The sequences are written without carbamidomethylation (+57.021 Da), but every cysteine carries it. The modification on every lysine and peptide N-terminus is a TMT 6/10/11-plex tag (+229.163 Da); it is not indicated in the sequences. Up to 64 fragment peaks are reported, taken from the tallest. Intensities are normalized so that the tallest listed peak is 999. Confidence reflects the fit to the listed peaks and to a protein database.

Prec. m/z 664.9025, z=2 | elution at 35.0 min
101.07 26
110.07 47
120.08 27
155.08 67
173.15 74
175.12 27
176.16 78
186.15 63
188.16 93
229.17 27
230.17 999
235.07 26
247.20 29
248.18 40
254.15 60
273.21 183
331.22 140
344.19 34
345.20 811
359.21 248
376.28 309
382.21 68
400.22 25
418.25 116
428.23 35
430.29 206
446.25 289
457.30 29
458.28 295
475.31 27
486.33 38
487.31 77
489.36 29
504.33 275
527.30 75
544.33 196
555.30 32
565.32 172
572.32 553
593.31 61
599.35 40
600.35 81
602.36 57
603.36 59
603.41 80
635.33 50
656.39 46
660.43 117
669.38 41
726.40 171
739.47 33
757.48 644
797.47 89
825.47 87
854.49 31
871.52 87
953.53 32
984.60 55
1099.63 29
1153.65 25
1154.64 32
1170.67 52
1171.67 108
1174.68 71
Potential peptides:
- DLNPGVQK [99%]
Cleavages seen: 7 of 7
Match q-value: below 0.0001
Protein: LIM and cysteine-rich domains protein 1 (Lmcd1, Q8VEE1)
Residues the ladder does not order: none
Peaks accounted for:
376.28: y1 +K
504.33: y2 +Q
603.41: y3 +V
660.43: y4 +G
757.48: y5 +P
871.52: y6 +N
984.60: y7 +L
345.20: b1 +D
458.28: b2 +L
572.32: b3 +N
669.38: b4 +P
726.40: b5 +G
825.47: b6 +V
953.53: b7 +Q
486.33: y2-H2O
487.31: y2-NH3
854.49: y6-NH3
555.30: b3-NH3
430.29: a2
544.33: a3
797.47: a6
656.39: precursor-NH3++
155.08: internal-PG
254.15: internal-PGV
382.21: internal-LNPG
101.07: imm Q
230.17: intact tag

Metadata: Taxon: Mus musculus. Proteins were digested with trypsin. MS/MS acquired on Q Exactive HF.